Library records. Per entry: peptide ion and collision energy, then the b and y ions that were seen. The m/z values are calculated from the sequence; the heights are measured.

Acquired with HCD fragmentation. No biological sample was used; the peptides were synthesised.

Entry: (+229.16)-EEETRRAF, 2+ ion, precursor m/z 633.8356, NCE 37
166.086|27 y1+;
237.123|11 y2+;
359.213|54 b1+;
393.224|53 y3+;
454.733|24 y7++;
488.255|70 b2+;
515.778|91 b6++;
549.326|20 y4+;
617.298|100 b3+;
650.373|50 y5+;
718.346|32 b4+;
779.416|23 y6+;
874.447|36 b5+;
908.458|28 y7+

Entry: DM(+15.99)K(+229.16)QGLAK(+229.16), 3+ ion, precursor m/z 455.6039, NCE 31
263.070|12 b2+;
280.702|1 y3++;
310.667|14 b3++;
374.697|2 b4++;
376.276|36 y1+;
403.207|10 b5++;
447.313|100 y2+;
459.749|2 b6++;
551.871|28 y6++;
560.397|23 y3+;
617.418|47 y4+;
620.328|13 b3+;
745.477|7 y5+;
748.386|1 b4+;
805.408|5 b5+

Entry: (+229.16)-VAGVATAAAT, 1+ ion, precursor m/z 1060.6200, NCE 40
329.239|61 b1+;
400.276|44 b2+;
457.297|100 b3+;
556.366|49 b4+;
627.403|33 b5+;
728.450|17 b6+;
799.488|7 b7+;
870.525|2 b8+

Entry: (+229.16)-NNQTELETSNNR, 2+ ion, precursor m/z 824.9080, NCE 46
175.119|100 y1+;
289.162|29 y2+;
344.213|91 b1+;
403.205|16 y3+;
458.256|73 b2+;
490.237|26 y4+;
586.315|79 b3+;
591.284|54 y5+;
687.362|42 b4+;
720.327|15 y6+;
833.411|31 y7+;
929.489|22 b6+;
962.454|12 y8+;
1058.532|15 b7+;
1063.501|10 y9+

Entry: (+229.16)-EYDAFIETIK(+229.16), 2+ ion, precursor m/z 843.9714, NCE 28
359.213|34 b1+;
376.276|59 y1+;
489.360|15 y2+;
522.276|14 b2+;
590.407|37 y3+;
637.303|100 b3+;
708.340|26 b4+;
719.450|30 y4+;
832.534|23 y5+;
855.409|33 b5+;
968.493|22 b6+;
979.603|15 y6+;
1050.640|59 y7+;
1097.535|23 b7+;
1165.667|10 y8+;
1198.583|9 b8+;
1311.667|10 b9+;
1328.730|14 y9+

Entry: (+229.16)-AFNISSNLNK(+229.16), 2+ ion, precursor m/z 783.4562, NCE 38
301.207|88 b1+;
376.276|54 y1+;
448.276|46 b2+;
490.319|43 y2+;
562.319|100 b3+;
603.403|20 y3+;
675.403|35 b4+;
717.446|14 y4+;
762.435|20 b5+;
804.478|19 y5+;
849.467|10 b6+;
891.510|39 y6+;
963.510|21 b7+;
1004.594|9 y7+;
1076.594|8 b8+;
1118.637|7 y8+;
1190.637|4 b9+;
1265.705|7 y9+

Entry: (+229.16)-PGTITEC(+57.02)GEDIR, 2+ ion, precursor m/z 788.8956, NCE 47
175.119|54 y1+;
288.203|100 y2+;
384.244|9 b2+;
403.230|3 y3+;
485.292|18 b3+;
589.294|2 y5+;
598.376|7 b4+;
699.424|5 b5+;
749.325|3 y6+;
828.466|2 b6+

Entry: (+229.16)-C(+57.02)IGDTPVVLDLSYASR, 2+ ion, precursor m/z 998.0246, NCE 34
175.119|14 y1+;
262.151|3 y2+;
333.188|4 y3+;
390.201|58 b1+;
496.251|4 y4+;
503.285|22 b2+;
560.306|8 b3+;
583.283|7 y5+;
610.338|2 y11++;
675.333|100 b4+;
696.367|78 y6+;
776.381|32 b5+;
811.394|7 y7+;
873.434|1 b6+;
924.479|8 y8+;
972.502|16 b7+;
1023.547|7 y9+;
1071.571|10 b8+;
1184.655|4 b9+;
1219.668|19 y11+;
1299.682|15 b10+;
1320.716|29 y12+;
1412.766|1 b11+;
1435.743|2 y13+;
1492.764|9 y14+;
1605.848|4 y15+

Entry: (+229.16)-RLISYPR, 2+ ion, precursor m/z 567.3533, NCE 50
175.119|100 y1+;
272.172|34 y2+;
350.239|4 b4++;
386.271|38 b1+;
435.235|10 y3+;
499.355|9 b2+;
522.267|16 y4+;
612.439|7 b3+;
635.351|11 y5+;
699.471|10 b4+;
748.435|11 y6+

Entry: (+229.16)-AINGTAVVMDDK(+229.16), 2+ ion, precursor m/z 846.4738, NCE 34
301.207|58 b1+;
376.276|100 y1+;
414.291|42 b2+;
491.303|63 y2+;
528.334|24 b3+;
585.356|11 b4+;
606.330|16 y3+;
686.403|20 b5+;
737.370|27 y4+;
757.441|29 b6+;
836.439|29 y5+;
856.509|36 b7+;
935.507|12 y6+;
955.577|23 b8+;
1006.544|10 y7+;
1086.618|6 b9+;
1107.592|5 y8+;
1164.613|12 y9+;
1201.645|22 b10+;
1278.656|17 y10+;
1316.672|20 b11+;
1391.740|10 y11+

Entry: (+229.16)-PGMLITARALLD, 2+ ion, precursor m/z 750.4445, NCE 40
384.244|49 b2+;
515.285|100 b3+;
587.351|25 y5+;
628.369|90 b4+;
658.388|22 y6+;
759.436|29 y7+;
842.501|36 b6+;
872.520|23 y8+;
913.538|34 b7+;
985.604|43 y9+

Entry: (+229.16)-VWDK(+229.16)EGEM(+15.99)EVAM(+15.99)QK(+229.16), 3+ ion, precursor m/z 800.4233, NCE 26
329.239|25 b1+;
558.826|50 b5++;
630.345|75 b3+;
651.858|50 b7++;
722.407|50 y4+;
789.897|50 b9++;
839.432|100 b10++;
874.950|50 b11++;
885.463|75 y11++;
1036.016|50 y13++